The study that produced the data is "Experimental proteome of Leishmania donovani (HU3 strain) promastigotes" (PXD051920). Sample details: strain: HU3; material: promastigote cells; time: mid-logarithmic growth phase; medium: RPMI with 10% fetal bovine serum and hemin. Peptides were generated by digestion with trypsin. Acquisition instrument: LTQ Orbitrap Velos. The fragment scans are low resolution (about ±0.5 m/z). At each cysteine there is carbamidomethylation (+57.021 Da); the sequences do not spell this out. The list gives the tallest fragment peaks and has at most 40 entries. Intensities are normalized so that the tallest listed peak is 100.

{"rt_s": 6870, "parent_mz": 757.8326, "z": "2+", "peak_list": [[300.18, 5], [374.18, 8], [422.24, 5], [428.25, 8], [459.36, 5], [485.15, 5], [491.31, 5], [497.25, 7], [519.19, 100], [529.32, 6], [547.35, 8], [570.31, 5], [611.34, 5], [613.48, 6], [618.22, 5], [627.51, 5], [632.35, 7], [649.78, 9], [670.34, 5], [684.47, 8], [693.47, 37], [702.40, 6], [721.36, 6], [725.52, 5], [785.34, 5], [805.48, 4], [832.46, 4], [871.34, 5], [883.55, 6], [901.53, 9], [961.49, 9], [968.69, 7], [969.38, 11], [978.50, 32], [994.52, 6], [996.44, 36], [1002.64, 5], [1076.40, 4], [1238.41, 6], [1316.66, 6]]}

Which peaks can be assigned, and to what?
b3-H2O at 374.18, y3 at 422.24, y4 at 519.19, b5-NH3 at 618.22, y5 at 632.35, y11(2+) at 684.47, b8-H2O at 978.50, y8 at 994.52, b8 at 996.44, b9-NH3 at 1076.40, y10 at 1238.41

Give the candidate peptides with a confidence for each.
FEDENFTIPCDK
Est. probability: 0.99

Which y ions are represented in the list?
y3, y4, y5, y8, y10 and y11.

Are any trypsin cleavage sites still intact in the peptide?
Count: 0.

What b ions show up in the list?
b8.

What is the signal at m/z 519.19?
m/z 519.19, ion y4, the last 4 residues (PCDK), charge 1+.